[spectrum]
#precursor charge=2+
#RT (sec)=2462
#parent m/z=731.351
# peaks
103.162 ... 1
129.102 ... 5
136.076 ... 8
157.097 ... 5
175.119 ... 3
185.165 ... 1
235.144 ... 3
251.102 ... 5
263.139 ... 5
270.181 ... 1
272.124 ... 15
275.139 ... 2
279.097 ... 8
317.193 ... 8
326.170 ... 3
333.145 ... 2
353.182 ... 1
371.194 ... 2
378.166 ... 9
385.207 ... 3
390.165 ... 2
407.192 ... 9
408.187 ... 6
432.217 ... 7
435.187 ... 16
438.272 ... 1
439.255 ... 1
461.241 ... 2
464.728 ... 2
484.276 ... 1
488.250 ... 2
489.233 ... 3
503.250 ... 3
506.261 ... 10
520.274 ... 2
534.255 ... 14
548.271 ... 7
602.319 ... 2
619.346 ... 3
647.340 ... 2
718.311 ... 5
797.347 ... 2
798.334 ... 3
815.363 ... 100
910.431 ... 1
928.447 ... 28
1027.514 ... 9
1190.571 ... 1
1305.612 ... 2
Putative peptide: GVDYVIPGNDDAAR (0.99)
Calculated monoisotopic mass: 1460.6896 Da; Matched intensity: 88%; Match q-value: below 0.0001; Source protein: Small ribosomal subunit protein uS2 (rpsB, A1B8E9); Taxon: Paracoccus denitrificans; Order not fixed by the main ion series: G1-V2, G8-D10
Peak labels: y1 175.119 | y3 317.193 | y4 432.217 | y7 718.311 | y8 815.363 | y8++ 408.187 | y9 928.447 | y9++ 464.728 | y10 1027.514 | y11 1190.571 | y12 1305.612 | b2 157.097 | b3 272.124 | b4 435.187 | b5 534.255 | b6 647.340 | y8-H2O 797.347 | y8-NH3 798.334 | y9-H2O 910.431 | a2 129.102 | a4 407.192 | a5 506.261 | a6 619.346 | int YV-CO 235.144 | int DY-CO 251.102 | int YV 263.139 | int DY 279.097 | int VDY 378.166 | Y immonium 136.076

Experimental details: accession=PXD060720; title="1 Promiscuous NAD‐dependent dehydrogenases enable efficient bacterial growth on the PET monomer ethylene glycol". Sampled organism(s): Paracoccus denitrificans SD1. Digestion of the proteins employed trypsin. The instrument was Orbitrap Exploris 480, and the fragmentation method was HCD.